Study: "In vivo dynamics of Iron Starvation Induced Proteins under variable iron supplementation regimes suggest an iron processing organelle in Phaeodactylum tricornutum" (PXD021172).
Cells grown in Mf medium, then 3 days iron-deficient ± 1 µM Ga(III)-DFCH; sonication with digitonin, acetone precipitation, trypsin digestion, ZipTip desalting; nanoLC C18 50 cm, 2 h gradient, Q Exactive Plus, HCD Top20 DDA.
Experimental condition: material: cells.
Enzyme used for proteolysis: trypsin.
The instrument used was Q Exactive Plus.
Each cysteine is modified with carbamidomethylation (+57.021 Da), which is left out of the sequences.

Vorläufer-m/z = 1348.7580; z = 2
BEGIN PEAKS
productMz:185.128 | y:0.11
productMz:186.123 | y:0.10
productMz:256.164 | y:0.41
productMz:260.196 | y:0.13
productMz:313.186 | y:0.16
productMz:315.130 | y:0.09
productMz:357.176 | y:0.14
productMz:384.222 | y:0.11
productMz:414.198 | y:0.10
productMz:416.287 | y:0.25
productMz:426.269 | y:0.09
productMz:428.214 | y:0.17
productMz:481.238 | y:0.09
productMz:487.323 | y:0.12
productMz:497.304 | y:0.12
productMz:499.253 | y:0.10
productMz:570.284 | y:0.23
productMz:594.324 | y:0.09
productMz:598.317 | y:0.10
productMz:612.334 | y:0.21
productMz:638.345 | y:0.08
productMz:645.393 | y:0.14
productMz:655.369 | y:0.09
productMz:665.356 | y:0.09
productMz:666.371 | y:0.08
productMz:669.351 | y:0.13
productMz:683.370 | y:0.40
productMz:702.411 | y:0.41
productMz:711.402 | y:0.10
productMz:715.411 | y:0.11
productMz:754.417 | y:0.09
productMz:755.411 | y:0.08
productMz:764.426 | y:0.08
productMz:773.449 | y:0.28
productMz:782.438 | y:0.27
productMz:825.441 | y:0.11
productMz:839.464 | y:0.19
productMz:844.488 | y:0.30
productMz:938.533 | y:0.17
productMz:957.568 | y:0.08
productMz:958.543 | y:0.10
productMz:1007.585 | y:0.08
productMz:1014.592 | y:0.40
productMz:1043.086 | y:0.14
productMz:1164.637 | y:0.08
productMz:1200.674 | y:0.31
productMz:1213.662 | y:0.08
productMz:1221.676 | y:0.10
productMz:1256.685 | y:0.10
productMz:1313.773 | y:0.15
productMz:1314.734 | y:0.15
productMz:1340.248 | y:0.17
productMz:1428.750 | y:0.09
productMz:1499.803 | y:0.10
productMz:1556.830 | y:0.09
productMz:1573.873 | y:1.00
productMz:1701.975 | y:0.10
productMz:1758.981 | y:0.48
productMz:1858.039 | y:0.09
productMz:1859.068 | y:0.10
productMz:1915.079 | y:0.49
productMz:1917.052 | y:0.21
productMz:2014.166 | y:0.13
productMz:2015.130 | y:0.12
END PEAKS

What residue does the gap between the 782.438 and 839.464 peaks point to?
The spacing comes out at 57.026. That corresponds to glycine (G), residue mass 57.021.

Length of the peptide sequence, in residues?
29 residues in total.

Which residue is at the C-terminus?
Lysine, K.

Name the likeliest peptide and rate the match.
ALALGADAVGVGKPYLWGLAAGGTAGVIK
How sure: near certain, 99%

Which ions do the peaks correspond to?
185.13 b2
186.12 int(GK)
256.16 b3
260.20 y2
313.19 int(ALGA)
315.13 int(GADA)
357.18 int(LGAD)
416.29 y4
426.27 b5
487.32 y5
497.30 b6
594.32 b7-H2O
612.33 b7
645.39 y7
665.36 b8-H2O
683.37 b8
702.41 y8
764.43 b9-H2O
773.45 y9
782.44 b9
839.46 b10
844.49 y10
938.53 b11
957.57 y11
1007.59 y21++
1014.59 y12
1043.09 y22++
1164.64 y25++
1200.67 y13
1256.69 y27++
1313.77 y14
1340.25 precursor-NH3++
1556.83 y16-NH3
1573.87 y16
1701.98 y17
1758.98 y18
1858.04 y19
1915.08 y20
2014.17 y21

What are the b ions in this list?
b2, b3, b5, b6, b7, b8, b9, b10 and b11.

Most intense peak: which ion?
It is y16 at m/z 1573.873: the last 16 residues (PYLWGLAAGGTAGVIK), charge 1+.

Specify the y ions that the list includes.
y2, y4, y5, y7, y8, y9, y10, y11, y12, y13, y14, y16, y17, y18, y19, y20, y21, y22, y25 and y27.